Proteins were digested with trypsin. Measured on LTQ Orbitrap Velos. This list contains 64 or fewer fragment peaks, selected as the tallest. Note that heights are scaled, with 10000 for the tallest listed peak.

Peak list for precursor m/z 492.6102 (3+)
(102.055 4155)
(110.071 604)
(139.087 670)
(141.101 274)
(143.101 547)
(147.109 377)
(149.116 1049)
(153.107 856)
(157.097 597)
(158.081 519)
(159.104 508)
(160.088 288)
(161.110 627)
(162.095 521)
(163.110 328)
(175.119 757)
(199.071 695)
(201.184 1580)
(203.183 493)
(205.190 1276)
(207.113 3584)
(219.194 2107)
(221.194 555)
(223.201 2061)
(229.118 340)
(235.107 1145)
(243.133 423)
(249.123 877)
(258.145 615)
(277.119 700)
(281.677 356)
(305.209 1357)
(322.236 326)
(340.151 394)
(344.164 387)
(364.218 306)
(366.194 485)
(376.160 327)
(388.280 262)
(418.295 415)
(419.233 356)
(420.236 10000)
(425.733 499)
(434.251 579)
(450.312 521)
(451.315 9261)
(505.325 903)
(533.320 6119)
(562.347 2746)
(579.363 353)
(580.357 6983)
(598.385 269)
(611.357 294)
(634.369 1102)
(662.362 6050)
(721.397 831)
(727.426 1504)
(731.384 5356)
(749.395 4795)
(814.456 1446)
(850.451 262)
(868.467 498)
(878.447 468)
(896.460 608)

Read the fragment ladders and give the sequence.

Precursor record: m/z 492.6102 | charge 3+ | neutral mass 1474.809 Da.

y series from the C-terminal end, starting value H2O + H+ (19.018):
y1 451.315: +432.297 = K(+304.21)
y2 580.357: +129.042 = E
y3 727.426: +147.069 = F
y4 814.456: +87.030 = S
The gap from the last y ion to the whole peptide (MH+) is 661.36, which corresponds to an unassigned stretch

With a proton (1.007) as the starting point, the b ladder from the N-terminus reads:
b1 420.236: +419.229 = D with the terminal +304.21
b2 533.320: +113.084 = L/I
b3 662.362: +129.042 = E
b4 749.395: +87.033 = S
b5 896.460: +147.065 = F
Beyond the last b ion, up to the whole peptide (MH+, less water): 561.35 = a gap consistent with E + K(+304.21)

Record: peptide [+304.2054]-DLESFEK[+304.2054], matched; mass 1474.813 Da, calculated. Caveat: nothing in these steps tells L from I.

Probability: 99%
Fragment assignments: 102.055: immonium E | 207.113: int(SF-28) | 235.107: int(SF) | 243.133: int(LE) | 249.123: int(FE-28) | 277.119: int(FE) | 281.677: y2-18^2 | 305.209: cleaved tag | 364.218: y3^2 | 420.236: b1 | 451.315: y1 | 505.325: a2 | 533.320: b2 | 562.347: y2-18 | 580.357: y2 | 634.369: a3 | 662.362: b3 | 721.397: a4 | 727.426: y3 | 731.384: b4-18 | 749.395: b4 | 814.456: y4 | 868.467: a5 | 878.447: b5-18 | 896.460: b5